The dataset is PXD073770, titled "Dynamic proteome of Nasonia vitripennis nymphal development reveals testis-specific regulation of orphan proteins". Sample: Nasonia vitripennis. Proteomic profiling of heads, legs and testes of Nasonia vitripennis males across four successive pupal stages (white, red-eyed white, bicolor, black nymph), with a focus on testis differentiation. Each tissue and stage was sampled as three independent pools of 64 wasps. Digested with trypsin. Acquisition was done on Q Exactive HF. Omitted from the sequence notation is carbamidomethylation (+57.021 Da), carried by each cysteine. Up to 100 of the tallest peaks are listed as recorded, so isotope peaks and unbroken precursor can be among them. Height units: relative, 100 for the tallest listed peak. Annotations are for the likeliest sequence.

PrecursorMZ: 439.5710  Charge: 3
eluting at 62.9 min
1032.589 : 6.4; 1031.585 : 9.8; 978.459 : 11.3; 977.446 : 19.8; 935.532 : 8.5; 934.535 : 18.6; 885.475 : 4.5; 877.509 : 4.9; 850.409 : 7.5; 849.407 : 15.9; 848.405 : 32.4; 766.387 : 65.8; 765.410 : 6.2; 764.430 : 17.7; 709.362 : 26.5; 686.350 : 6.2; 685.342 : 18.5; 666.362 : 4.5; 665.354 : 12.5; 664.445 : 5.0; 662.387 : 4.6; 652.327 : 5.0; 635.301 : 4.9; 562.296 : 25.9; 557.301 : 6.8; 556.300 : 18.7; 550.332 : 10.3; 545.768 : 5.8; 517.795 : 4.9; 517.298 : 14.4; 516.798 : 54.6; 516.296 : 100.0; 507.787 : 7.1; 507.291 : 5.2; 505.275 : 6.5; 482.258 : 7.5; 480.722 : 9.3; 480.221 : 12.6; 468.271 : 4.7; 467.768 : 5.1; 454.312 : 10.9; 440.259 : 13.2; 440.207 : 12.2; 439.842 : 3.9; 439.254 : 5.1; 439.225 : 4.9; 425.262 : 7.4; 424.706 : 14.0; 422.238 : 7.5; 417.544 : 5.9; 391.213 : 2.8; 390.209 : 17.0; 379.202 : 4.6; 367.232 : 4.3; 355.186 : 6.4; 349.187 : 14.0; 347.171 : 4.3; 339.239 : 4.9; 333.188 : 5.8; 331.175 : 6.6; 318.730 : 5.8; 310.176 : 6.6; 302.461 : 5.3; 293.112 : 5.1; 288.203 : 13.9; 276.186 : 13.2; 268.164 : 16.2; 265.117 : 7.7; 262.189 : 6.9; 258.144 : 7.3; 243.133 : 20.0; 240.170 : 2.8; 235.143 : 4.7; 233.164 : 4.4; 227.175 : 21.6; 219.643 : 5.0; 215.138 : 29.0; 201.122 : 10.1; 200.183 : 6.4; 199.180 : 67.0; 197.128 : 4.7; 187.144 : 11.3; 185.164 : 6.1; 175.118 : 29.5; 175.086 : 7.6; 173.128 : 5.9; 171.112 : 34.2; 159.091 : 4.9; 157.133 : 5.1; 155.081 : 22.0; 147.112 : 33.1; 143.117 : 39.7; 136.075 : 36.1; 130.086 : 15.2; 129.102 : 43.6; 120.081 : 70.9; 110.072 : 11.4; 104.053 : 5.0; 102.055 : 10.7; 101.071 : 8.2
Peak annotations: y1+ 175.12, y2+ 288.20, y3+ 425.26, y4+ 556.30, y5+ 685.34, y6+ 848.41, y6++ 424.71, y7+ 977.45, y8++ 545.77, b2+ 227.18, y7-H2O++ 480.22, a2+ 199.18, immonium E 102.06, immonium M 104.05, immonium H 110.07, immonium Y 136.08, a2+ isotope 200.18, y7-H2O++ isotope 480.72, y4+ isotope 557.30, y5+ isotope 686.35, y6+ isotope 849.41, y6+ 2nd isotope 850.41
Suggested sequence: LLLEYEMHLR (prob. 99%)
Mods: none; Theoretical neutral mass: 1315.6958 Da; Explained intensity: 26%; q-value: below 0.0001; Observed mass: 1315.691 Da
Probable co-eluting peptide: IGIPGLVDKFQK (3+, m/z 438.93): y1+ 147.11, b2+ 171.11, y3+ 422.24, y4+ 550.33, y6+ 764.43, y7+ 877.51, y8+ 934.54, y9+ 1031.59